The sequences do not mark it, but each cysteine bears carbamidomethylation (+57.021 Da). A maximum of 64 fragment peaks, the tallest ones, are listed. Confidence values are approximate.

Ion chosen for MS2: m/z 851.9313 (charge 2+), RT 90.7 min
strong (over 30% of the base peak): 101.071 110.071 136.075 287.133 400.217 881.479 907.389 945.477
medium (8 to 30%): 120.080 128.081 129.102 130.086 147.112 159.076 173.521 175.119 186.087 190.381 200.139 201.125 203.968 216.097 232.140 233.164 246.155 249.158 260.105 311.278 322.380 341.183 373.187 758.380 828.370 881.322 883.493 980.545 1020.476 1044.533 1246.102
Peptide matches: {"TGQIMQVPVGEAM[+15.9949]LGR": 0.90}
Mods: oxidation on M13
Elemental formula: C71H123N21O23S2
Theoretical neutral mass: 1701.8542 Da
Precursor error: -3.6 ppm
Matched intensity: 53%
Backbone bonds with an ion: 7 of 15
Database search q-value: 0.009
Neutral mass: 1701.848 Da
Order not shown by the fragments: T1-G2, M5-Q6, P8-L14
Peaks accounted for: imm Q at 101.071, b2 at 159.076, y1 at 175.119, y2 at 232.140, b3 at 287.133, int QIM at 373.187, b4 at 400.217, b7 at 758.380, y9-CH4SO at 881.479, y9 at 945.477, y10-CH4SO at 980.545, y10 at 1044.533

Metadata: Digested with trypsin. Acquisition details: instrument Q Exactive, fragmentation HCD.